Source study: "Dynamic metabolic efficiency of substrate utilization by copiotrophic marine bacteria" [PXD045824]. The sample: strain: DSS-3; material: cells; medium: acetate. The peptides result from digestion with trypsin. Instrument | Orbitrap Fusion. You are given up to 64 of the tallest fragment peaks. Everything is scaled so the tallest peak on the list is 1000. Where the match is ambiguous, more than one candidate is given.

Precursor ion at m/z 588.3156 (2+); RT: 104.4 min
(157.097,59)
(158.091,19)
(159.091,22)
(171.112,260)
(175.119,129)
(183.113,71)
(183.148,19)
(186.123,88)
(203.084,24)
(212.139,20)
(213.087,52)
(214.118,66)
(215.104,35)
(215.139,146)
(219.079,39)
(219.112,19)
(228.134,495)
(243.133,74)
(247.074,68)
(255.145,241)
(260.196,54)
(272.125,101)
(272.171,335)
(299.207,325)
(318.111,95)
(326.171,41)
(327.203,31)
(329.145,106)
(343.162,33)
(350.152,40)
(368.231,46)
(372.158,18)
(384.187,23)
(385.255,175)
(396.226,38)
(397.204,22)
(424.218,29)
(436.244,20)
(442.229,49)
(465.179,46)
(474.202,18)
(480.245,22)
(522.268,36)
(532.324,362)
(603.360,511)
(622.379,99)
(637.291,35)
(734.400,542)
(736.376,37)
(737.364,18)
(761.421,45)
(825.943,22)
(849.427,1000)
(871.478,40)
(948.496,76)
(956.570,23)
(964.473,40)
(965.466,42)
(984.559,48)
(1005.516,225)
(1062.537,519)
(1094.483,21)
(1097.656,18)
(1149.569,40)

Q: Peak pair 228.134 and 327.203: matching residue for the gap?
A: A residue mass of 99.068, that of valine (V), matches the observed gap of 99.069.

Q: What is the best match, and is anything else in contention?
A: LGGVDMAFLPR 99%

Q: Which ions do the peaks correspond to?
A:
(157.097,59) internal GV
(158.091,19) y1-NH3
(159.091,22) none
(171.112,260) b2
(175.119,129) y1
(183.113,71) none
(183.148,19) none
(186.123,88) none
(203.084,24) internal MA
(212.139,20) none
(213.087,52) none
(214.118,66) internal GGV
(215.104,35) internal VD
(215.139,146) none
(219.079,39) internal DM-CO
(219.112,19) internal AF
(228.134,495) b3
(243.133,74) none
(247.074,68) internal DM
(255.145,241) y2-NH3
(260.196,54) none
(272.125,101) internal GVD
(272.171,335) y2
(299.207,325) a4
(318.111,95) internal DMA
(326.171,41) none
(327.203,31) b4
(329.145,106) internal GGVD
(343.162,33) none
(350.152,40) internal MAF
(368.231,46) y3-NH3
(372.158,18) none
(384.187,23) none
(385.255,175) y3
(396.226,38) none
(397.204,22) none
(424.218,29) b5-H2O
(436.244,20) none
(442.229,49) b5
(465.179,46) internal DMAF
(474.202,18) none
(480.245,22) none
(522.268,36) none
(532.324,362) y4
(603.360,511) y5
(622.379,99) none
(637.291,35) none
(734.400,542) y6
(736.376,37) none
(737.364,18) none
(761.421,45) none
(825.943,22) none
(849.427,1000) y7
(871.478,40) none
(948.496,76) y8
(956.570,23) none
(964.473,40) none
(965.466,42) none
(984.559,48) none
(1005.516,225) y9
(1062.537,519) y10
(1094.483,21) none
(1097.656,18) none
(1149.569,40) none

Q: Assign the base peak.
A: m/z 849.427: y7, the last 7 residues (DMAFLPR), charge 1+.